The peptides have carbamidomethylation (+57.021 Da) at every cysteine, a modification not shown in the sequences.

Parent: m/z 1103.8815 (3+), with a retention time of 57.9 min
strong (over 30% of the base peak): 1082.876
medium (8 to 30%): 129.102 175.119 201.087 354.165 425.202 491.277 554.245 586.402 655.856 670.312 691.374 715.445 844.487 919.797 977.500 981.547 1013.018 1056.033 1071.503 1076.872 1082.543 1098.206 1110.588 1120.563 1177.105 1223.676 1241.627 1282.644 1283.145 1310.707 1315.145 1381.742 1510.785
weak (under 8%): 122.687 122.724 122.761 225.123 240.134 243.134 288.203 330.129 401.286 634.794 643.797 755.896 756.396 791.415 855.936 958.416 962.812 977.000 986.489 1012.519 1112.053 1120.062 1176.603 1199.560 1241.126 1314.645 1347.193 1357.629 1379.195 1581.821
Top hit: (pyro)-QLEAEKM(ox)ELQSALEEAEASLEHEEGKILR
Match probability: 0.99
Other candidates: n/a
Mods: cyclisation to pyroglutamate on the N-terminus and oxidation on M7
Calculated mass: 3308.6082 Da
Mass error: +4.4 ppm
Share of listed intensity explained: 74%
Bond coverage: 25 of 28
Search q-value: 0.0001
Source protein: Myosin-7 (MYH7, P12883)
Residues: 1532-1560
Organism: Homo sapiens
Neutral mass: 3308.623 Da
Order taken from the database: Q1-L2, L13-E14, G25-K26
Annotated peaks:
- y1, 175.119
- int. EA, 201.087
- b2, 225.123
- int. LE, 243.134
- y2, 288.203
- int. EAE, 330.129
- b3, 354.165
- y3, 401.286
- b4, 425.202
- y8^2, 491.277
- b5, 554.245
- y5, 586.402
- b11-H2O^2, 634.794
- b11^2, 643.797
- y11^2, 655.856
- b12-H2O^2, 670.312
- y12^2, 691.374
- y6, 715.445
- y13^2, 755.896
- y13^2 iso1, 756.396
- y14^2, 791.415
- y7, 844.487
- y15^2, 855.936
- b8, 958.416
- y17^2, 977.000
- y17^2 iso1, 977.500
- y8, 981.547
- y18^2, 1012.519
- y18^2 iso1, 1013.018
- y19^2, 1056.033
- b9, 1071.503
- prec-CH4SO^3, 1082.543
- prec-NH3^3, 1098.206
- y9, 1110.588
- y20^2, 1120.062
- y20^2 iso1, 1120.563
- y21^2, 1176.603
- y21^2 iso1, 1177.105
- b10, 1199.560
- y10, 1223.676
- y22^2, 1241.126
- y22^2 iso1, 1241.627
- y23-CH4SO^2, 1282.644
- y23-CH4SO^2 iso1, 1283.145
- y11, 1310.707
- y23^2, 1314.645
- y23^2 iso1, 1315.145
- b12, 1357.629
- y12, 1381.742
- y13, 1510.785
- y14, 1581.821

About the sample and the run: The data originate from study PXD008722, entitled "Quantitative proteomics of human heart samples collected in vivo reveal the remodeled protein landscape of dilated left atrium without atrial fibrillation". The sample comes from Homo sapiens. Sample conditions: material: right atrium biopsy; clinical group: mitral valve regurgitation; fraction: 3. The protein sample was treated with trypsin for digestion. Instrument and fragmentation method: Q Exactive, HCD.